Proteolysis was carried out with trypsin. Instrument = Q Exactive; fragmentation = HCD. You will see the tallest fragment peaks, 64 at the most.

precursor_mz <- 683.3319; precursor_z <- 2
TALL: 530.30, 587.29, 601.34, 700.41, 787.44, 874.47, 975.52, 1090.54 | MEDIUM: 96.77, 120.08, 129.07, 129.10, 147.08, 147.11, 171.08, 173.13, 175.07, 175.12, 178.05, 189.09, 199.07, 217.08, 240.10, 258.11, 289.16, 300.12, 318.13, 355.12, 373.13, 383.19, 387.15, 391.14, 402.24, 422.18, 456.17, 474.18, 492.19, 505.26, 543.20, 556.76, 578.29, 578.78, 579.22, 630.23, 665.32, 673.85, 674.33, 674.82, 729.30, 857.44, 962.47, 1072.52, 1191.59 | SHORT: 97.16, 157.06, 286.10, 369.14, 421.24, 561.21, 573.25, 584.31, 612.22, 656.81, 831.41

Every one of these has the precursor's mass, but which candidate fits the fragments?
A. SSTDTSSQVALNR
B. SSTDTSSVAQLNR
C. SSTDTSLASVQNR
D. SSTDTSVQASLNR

B. Matching the b and y ions to the spectrum gives 13 for A, 15 for B, 11 for C and 12 for D.

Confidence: firm, 99%
Peaks accounted for: 147.08 [a2], 157.06 [b2-H2O], 171.08 [internal ST-H2O], 175.07 [b2], 175.12 [y1], 189.09 [internal ST], 199.07 [internal TD-H2O], 217.08 [internal TD], 258.11 [b3-H2O], 289.16 [y2], 300.12 [internal TDT-H2O], 318.13 [internal TDT], 373.13 [b4-H2O], 391.14 [b4], 402.24 [y3], 474.18 [b5-H2O], 492.19 [b5], 530.30 [y4], 561.21 [b6-H2O], 579.22 [b6], 584.31 [y5-NH3], 587.29 [y11-H2O²⁺], 601.34 [y5], 700.41 [y6], 787.44 [y7], 857.44 [y8-NH3], 874.47 [y8], 975.52 [y9], 1090.54 [y10], 1191.59 [y11]